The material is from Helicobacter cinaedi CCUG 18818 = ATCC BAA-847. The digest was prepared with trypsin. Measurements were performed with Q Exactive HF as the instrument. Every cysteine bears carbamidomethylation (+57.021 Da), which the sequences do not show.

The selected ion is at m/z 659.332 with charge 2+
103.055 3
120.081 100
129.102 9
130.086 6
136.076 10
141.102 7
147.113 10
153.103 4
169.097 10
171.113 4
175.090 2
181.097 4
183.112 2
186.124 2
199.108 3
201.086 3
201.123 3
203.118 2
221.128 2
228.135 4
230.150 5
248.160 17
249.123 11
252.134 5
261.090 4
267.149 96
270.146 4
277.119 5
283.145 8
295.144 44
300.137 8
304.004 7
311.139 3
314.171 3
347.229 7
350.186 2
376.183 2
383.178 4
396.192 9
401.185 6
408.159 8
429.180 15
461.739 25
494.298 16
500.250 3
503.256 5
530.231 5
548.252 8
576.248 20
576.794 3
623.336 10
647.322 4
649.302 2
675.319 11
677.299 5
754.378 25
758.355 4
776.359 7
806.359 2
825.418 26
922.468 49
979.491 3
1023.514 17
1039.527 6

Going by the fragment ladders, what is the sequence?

The uncharged mass of the precursor at m/z 659.332 (2+) is 1316.649 Da.

y ladder from the C-terminus, baseline water + proton = 19.018:
y1 147.113: +128.095 = K
y2 248.160: +101.047 = T
y3 347.229: +99.069 = V
y4 494.298: +147.069 = F
y5 623.336: +129.038 = E
y6 754.378: +131.042 = M
y7 825.418: +71.040 = A
y8 922.468: +97.050 = P
y9 1023.514: +101.046 = T
Going from the last y ion to the whole peptide (MH+): 294.14 = maybe F + F

Stepping through the b ions from the N-terminus, beginning from a proton (1.007):
b2 295.144: +294.137 = maybe F + F
b3 396.192: +101.048 = T

That gives [294.137]TPAMEFVTK; these steps do not settle the rest.

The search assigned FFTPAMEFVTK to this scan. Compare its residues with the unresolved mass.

Gap 294.137 -> FF (294.137)
Total: 1316.647 Da calculated, 1316.649 Da from the precursor.

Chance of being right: 0.99
Ion assignments: immonium F 120.081 | y1-H2O 129.102 | y1-NH3 130.086 | PA-CO internal 141.102 | y1 147.113 | PA internal 169.097 | TP-CO internal 171.113 | TP-H2O internal 181.097 | VT-H2O internal 183.112 | TP internal 199.108 | VT internal 201.123 | FT-CO internal 221.128 | y2-H2O 230.150 | y2 248.160 | FT internal 249.123 | TPA-H2O internal 252.134 | ME internal 261.090 | a2 267.149 | TPA internal 270.146 | EF internal 277.119 | b2 295.144 | PAM internal 300.137 | y3 347.229 | b3 396.192 | TPAM internal 401.185 | MEF internal 408.159 | PAME internal 429.180 | y8++ 461.739 | y4 494.298 | y9-H2O++ 503.256 | PAMEF internal 576.248 | y10-H2O++ 576.794 | y5 623.336 | PAMEFV internal 675.319 | y6 754.378 | b7-H2O 806.359 | y7 825.418 | y8 922.468 | y9 1023.514